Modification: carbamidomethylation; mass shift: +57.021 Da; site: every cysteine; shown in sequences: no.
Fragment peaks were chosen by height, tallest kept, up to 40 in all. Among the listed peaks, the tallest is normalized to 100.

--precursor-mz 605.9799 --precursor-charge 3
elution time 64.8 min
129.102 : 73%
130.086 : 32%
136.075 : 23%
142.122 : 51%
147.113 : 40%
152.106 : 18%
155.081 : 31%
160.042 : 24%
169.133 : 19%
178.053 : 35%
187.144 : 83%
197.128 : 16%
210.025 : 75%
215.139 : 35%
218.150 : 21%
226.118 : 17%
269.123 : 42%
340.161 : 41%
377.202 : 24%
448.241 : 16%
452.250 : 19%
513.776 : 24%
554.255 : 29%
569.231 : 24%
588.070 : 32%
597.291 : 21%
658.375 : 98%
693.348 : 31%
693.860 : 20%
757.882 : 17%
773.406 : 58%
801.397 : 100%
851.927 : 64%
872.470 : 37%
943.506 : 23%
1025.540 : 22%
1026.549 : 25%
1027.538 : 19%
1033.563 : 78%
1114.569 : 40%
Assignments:
801.397 → y14^2
187.144 → a2
1033.563 → y9
129.102 → y1-H2O
851.927 → y15^2
147.113 → y1
215.139 → b2
130.086 → y1-NH3
218.150 → y2
452.250 → y4
757.882 → y13^2
197.128 → b2-H2O
Peptide candidates:
  LTSESQHPQDKISFAK, 0.90
Modified residues: none | Precursor mass error: +0.9 ppm | Intensity explained: 39% | Bond coverage: 7 of 15

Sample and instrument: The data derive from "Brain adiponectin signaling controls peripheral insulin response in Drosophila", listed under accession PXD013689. The sample was obtained from Drosophila melanogaster. The sample: material: whole larvae lysate; extract: anti-Myc immunoprecipitation. The protease here was trypsin. MS/MS acquired on Q Exactive.